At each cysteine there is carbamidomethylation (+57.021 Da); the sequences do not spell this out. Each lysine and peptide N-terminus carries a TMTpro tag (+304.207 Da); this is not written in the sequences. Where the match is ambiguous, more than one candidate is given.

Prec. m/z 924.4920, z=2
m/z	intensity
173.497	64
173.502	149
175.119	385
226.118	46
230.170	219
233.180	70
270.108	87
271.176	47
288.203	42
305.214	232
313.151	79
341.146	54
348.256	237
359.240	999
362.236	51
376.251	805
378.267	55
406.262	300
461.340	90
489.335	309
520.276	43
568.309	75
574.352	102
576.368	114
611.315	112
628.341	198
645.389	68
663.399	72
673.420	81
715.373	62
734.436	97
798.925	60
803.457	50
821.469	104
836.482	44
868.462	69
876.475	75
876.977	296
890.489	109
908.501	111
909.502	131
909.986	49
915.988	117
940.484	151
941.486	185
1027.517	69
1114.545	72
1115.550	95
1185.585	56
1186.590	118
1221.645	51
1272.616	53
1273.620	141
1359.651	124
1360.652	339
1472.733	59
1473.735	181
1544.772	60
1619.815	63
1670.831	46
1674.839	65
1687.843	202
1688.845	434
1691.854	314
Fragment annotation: y1 175.119; y2 288.203; y3 359.240; y6 628.341; y7 715.373; y9 940.484; y10 1027.517; y11 1114.545; y12 1185.585; y13 1272.616; y14 1359.651; y15 1472.733; b1 376.251; b2 489.335; b3 576.368; b4 663.399; b5 734.436; b6 821.469; b7 908.501; y2-17 271.176; y6-17 611.315; b4-18 645.389; b6-18 803.457; b7-18 890.489; a1 348.256; a2 461.340; int PQ 226.118; int PGD 270.108; int SPQ 313.151; int PGDA 341.146; whole tag 305.214; y11 isotope 1115.550
Peptide candidates:
- AISSASSPQSPGDALR: 99%
Elemental formula: C71[13C]7H131N21[15N]2O28
Theoretical neutral mass: 1846.9709 Da
Intensity explained: 55%
Bonds covered: 12 of 15
Species: Rattus norvegicus
Precursor neutral mass: 1846.969 Da
Residues the ladder does not order: P8-Q9, P11-D13

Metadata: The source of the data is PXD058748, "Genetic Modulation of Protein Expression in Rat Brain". Taxonomy: Rattus norvegicus. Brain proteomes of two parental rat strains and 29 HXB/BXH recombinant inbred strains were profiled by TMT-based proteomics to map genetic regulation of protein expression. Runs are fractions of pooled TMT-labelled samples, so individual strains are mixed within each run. enzyme=trypsin. The instrument was Orbitrap Fusion, and the fragmentation method was HCD.